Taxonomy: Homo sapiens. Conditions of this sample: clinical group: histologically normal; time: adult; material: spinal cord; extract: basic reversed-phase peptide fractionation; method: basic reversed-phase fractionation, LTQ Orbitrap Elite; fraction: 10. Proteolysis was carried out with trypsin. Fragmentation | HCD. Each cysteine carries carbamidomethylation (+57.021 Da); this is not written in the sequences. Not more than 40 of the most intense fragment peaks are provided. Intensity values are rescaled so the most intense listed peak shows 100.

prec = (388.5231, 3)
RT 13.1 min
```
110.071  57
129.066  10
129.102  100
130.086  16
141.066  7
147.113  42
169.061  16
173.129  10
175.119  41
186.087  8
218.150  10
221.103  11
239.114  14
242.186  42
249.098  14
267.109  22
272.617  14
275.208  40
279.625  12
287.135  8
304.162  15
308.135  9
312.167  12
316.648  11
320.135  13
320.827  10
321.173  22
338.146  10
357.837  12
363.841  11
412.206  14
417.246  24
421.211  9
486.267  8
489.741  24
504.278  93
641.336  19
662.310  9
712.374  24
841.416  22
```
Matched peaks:
175.119  y1
304.162  y2
417.246  y3
504.278  y4
641.336  y5
321.173  y5(2+)
712.374  y6
841.416  y7
421.211  y7(2+)
489.741  y8(2+)
186.087  b2
287.135  y2-NH3
486.267  y4-H2O
312.167  y5-H2O(2+)
412.206  y7-H2O(2+)
169.061  b2-NH3
239.114  HQ(+0.98)-CO internal
267.109  HQ(+0.98) internal
338.146  HQ(+0.98)A internal
110.071  imm. H
Candidates, best first:
* GQHQ(+0.98)AHSLER (confidence 99%)
Modifications: deamidation on Q4; Error: -0.4 ppm; Explained intensity: 53%; Backbone bonds with an ion: 8 of 9; From protein: Myelin proteolipid protein (PLP1, P60201); Order taken from the database: G1-Q2